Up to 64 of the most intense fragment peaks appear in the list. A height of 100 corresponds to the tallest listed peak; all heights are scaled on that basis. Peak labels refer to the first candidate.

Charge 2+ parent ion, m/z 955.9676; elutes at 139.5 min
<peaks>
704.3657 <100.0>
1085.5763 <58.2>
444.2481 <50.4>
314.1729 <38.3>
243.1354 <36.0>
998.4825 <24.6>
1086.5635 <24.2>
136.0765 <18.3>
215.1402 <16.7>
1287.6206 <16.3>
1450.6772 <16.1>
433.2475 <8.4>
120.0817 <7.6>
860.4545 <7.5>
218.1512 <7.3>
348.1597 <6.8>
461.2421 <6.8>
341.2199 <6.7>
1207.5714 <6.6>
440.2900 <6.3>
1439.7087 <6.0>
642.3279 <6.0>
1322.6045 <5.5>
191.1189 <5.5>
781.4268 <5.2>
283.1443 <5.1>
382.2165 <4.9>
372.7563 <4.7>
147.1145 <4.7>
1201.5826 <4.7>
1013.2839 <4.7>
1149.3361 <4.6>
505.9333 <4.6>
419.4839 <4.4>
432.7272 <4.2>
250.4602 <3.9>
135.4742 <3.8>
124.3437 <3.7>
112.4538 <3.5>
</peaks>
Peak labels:
* 147.1145 = y1 +K
* 218.1512 = y2 +A
* 444.2481 = y4 +PE
* 704.3657 = y6 +PY
* 860.4545 = y8 +GV
* 1085.5763 = y10 +PQ
* 1287.6206 = y12 +SD
* 243.1354 = b2 +LE
* 314.1729 = b3 +A
* 461.2421 = b4 +F
* 1207.5714 = b11
* 215.1402 = a2
* 433.2475 = a4
* 283.1443 = internal-PQG
* 348.1597 = internal-EAF
* 642.3279 = internal-PQGVPY
* 120.0817 = F immonium
* 136.0765 = Y immonium
Candidate: LEAFYSDPQGVPYPEAK
Match confidence: 0.99
Mods: none
Elemental formula: C89H127N19O28
Calculated monoisotopic mass: 1909.9098 Da
Precursor mass error: +5.7 ppm
Protein match: Heat shock protein 105 kDa (HSPH1, Q92598)
Position in protein: 442-458
Taxon: Homo sapiens
Neutral mass: 1909.921 Da
Order taken from the database: L1-E2, S6-D7, P8-Q9, G10-V11, P12-Y13, P14-E15

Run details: Sample organism: Homo sapiens. The method of fragmentation was HCD.